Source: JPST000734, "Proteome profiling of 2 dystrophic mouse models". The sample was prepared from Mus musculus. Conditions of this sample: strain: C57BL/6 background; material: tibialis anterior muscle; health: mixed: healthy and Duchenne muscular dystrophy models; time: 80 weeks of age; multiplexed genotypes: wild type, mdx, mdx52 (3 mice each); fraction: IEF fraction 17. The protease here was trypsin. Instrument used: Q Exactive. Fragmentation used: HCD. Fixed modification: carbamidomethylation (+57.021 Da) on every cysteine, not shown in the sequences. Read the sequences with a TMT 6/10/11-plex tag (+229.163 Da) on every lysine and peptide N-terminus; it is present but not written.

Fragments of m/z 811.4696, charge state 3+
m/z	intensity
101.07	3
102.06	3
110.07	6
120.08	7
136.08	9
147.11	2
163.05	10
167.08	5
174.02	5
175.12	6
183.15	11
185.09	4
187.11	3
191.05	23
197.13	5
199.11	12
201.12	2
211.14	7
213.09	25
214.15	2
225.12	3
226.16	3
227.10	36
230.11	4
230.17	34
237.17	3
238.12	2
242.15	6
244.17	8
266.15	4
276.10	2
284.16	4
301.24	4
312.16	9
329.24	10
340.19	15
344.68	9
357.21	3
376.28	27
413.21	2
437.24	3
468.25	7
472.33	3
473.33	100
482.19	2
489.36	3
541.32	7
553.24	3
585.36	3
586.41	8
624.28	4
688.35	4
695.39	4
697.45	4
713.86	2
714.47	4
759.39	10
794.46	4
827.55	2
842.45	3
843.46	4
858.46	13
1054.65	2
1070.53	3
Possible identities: {"VPDM[Oxidation]AVPDVPLPELQLPK": "99%"}
Molecular formula: C106[13C]8H188N22[15N]2O31S
Monoisotopic mass: 2431.3802 Da
Mass error: +2.8 ppm
Intensity explained: 52%
Protein: Periaxin (Prx, O55103)
Location: 684-701
Measured neutral mass: 2431.387 Da
Peak labels: y1 376.28 | y2 473.33 | y2 2+ 237.17 | y3 586.41 | y4 714.47 | y5 827.55 | b1 329.24 | b3 541.32 | b4 688.35 | b5 759.39 | b6 858.46 | b8 1070.53 | y4-NH3 697.45 | b5-CH4SO 695.39 | b6-CH4SO 794.46 | a1 301.24 | int VPD 312.16 | int LPE 340.19 | int PLPE 437.24 | int PELQ 468.25 | imm Q 101.07 | imm E 102.06 | tag ion 230.17